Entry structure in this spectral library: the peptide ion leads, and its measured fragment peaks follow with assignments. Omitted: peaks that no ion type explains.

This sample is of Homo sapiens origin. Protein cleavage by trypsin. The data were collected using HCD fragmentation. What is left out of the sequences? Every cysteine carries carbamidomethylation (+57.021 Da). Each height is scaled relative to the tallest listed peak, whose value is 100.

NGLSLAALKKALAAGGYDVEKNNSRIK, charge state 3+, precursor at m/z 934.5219
  201.123 : 14 <LS internal>
  242.186 : 16 <y2-H2O>
  256.164 : 15 <LAA internal>
  257.160 : 22 <a3>
  268.128 : 18 <b3-NH3>
  285.155 : 100 <b3>
  354.176 : 59 <b4-H2O>
  355.156 : 18 <b4-NH3>
  372.187 : 46 <b4>
  430.259 : 14 <y7++>
  467.261 : 16 <b5-H2O>
  539.281 : 24 <b6-NH3>
  544.313 : 27 <y9++>
  556.307 : 14 <b6>
  610.319 : 17 <b7-NH3>
  617.375 : 18 <y5>
  627.343 : 15 <b7>
  711.866 : 14 <y12++>
  731.413 : 66 <y6>
  740.381 : 21 <y13++>
  775.897 : 34 <y14++>
  811.415 : 25 <y15++>
  839.807 : 29 <y24+++>
  857.973 : 22 <b18++>
  859.509 : 63 <y7>
  867.958 : 15 <y16++>
  903.475 : 48 <y17++>
  928.853 : 68 <precursor-NH3+++>
  988.551 : 71 <y8>
  1031.570 : 76 <y19++>
  1087.618 : 55 <y9>
  1123.633 : 79 <y21++>
  1150.631 : 24 <y22-NH3++>
  1159.147 : 80 <y22++>
  1202.645 : 54 <y10>
  1215.701 : 34 <y23++>
  1250.698 : 19 <y24-NH3++>
  1259.217 : 89 <y24++>
  1422.729 : 31 <y12>
  1479.753 : 81 <y13>
  1550.788 : 57 <y14>
  1621.824 : 46 <y15>
  1734.913 : 26 <y16>
  1805.933 : 35 <y17>
ID confidence: firm

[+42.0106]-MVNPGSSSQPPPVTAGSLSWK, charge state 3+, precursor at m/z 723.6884
  129.065 : 3 <AG internal>
  129.102 : 8 <y1-H2O>
  130.086 : 4 <y1-NH3>
  146.063 : 6 <a1>
  147.112 : 9 <y1>
  155.081 : 10 <PG internal>
  159.091 : 9 <Imm-W>
  169.132 : 11 <PV-CO internal>
  174.058 : 9 <b1>
  186.123 : 4 <VN-CO internal>
  195.112 : 12 <PP internal>
  197.127 : 8 <PV internal>
  214.117 : 94 <VN internal>
  224.101 : 7 <PGS-H2O internal>
  242.112 : 10 <PGS internal>
  273.124 : 36 <b2>
  329.144 : 9 <PGSS internal>
  333.190 : 8 <y2>
  391.235 : 6 <PPPV internal>
  420.219 : 8 <y3>
  523.284 : 10 <y10++>
  544.234 : 51 <PGSSSQ internal>
  571.810 : 100 <y11++>
  620.338 : 97 <y5>
  677.357 : 12 <y6>
  849.438 : 45 <y8>
  948.506 : 8 <y9>
  1045.559 : 77 <y10>
  1142.616 : 37 <y11>
  1239.666 : 66 <y12>
  1240.680 : 71 <y12 isotope>
ID confidence: firm

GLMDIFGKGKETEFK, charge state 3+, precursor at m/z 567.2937
  120.081 : 69 <Imm-F>
  129.102 : 63 <y1-H2O>
  130.086 : 20 <y1-NH3>
  143.118 : 100 <a2>
  147.112 : 25 <y1>
  171.113 : 20 <b2>
  276.170 : 5 <y2-H2O>
  294.180 : 50 <y2>
  360.158 : 20 <LMD internal>
  512.277 : 7 <y9++>
  524.270 : 8 <y4>
  585.812 : 30 <y10++>
  586.310 : 33 <y10++ isotope>
  642.349 : 31 <y11++>
  699.863 : 25 <y12++>
  700.367 : 29 <y12++ isotope>
  765.383 : 35 <y13++>
  765.889 : 40 <y13++ isotope>
  820.406 : 7 <y7-H2O>
  838.422 : 35 <y7>
  1023.545 : 25 <y9>
  1170.612 : 15 <y10>
ID confidence: firm

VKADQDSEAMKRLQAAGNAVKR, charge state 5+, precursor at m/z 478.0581
  175.119 : 100 <y1>
  187.071 : 35 <AD internal>
  189.087 : 26 <SE-CO internal>
  201.644 : 10 <y3++>
  211.143 : 10 <b2-NH3>
  217.081 : 39 <SE internal>
  228.170 : 34 <b2>
  237.163 : 19 <y4++>
  244.092 : 29 <DQ internal>
  303.214 : 70 <y2>
  315.166 : 11 <KAD internal>
  322.695 : 24 <y6++>
  358.213 : 23 <y7++>
  359.118 : 20 <DQD internal>
  393.731 : 10 <y8++>
  402.280 : 62 <y3>
  437.935 : 30 <y12+++>
  473.319 : 42 <y4>
  481.616 : 75 <y13+++>
  505.294 : 88 <y14+++>
  548.312 : 33 <y15+++>
  577.320 : 63 <y16+++>
  587.364 : 36 <y5>
  592.356 : 32 <y11++>
  615.664 : 83 <y17+++>
  627.355 : 21 <y6-NH3>
  644.384 : 89 <y6>
  656.401 : 80 <y12++>
  657.313 : 20 <b6>
  696.693 : 35 <y19+++>
  713.403 : 21 <y13-NH3++>
  715.420 : 58 <y7>
  721.921 : 96 <y13++>
  744.358 : 10 <b7>
  757.439 : 84 <y14++>
  786.457 : 46 <y8>
  821.956 : 30 <y15++>
  865.475 : 31 <y16++>
  922.993 : 32 <y17++>
ID confidence: firm